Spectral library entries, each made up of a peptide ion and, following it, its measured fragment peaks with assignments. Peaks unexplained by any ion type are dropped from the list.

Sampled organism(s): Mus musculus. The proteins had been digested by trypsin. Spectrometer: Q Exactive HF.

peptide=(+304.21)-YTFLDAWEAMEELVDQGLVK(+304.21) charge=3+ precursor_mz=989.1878
120.081|173 immonium F, 136.076|121 immonium Y, 159.092|657 immonium W, 175.090|43 internal AM-CO, 201.087|42 internal EA,
201.123|42 internal LD-CO, 203.085|73 internal AM, 229.118|47 internal LD, 241.082|55 internal EE-H2O, 243.134|43 internal EL,
258.123|44 internal AW, 259.092|115 internal EE, 261.090|134 internal ME, 301.114|55 internal DQG, 305.214|139 cleaved tag,
316.129|126 internal WE, 332.127|64 internal EAM, 387.166|94 internal AWE, 390.133|93 internal MEE, 451.320|1000 y1,
461.169|39 internal EAME, 468.278|137 b1, 550.389|462 y2, 569.326|124 b2, 663.473|123 y3,
716.394|201 b3, 720.495|309 y4, 829.479|206 b4, 831.525|89 y5-NH3, 848.554|80 y5,
944.505|421 b5, 963.580|164 y6, 1015.542|997 b6, 1062.648|89 y7, 1173.627|57 a7,
1201.617|167 b7, 1330.664|214 b8, 1401.701|155 b9
Reliability: very strong, 99%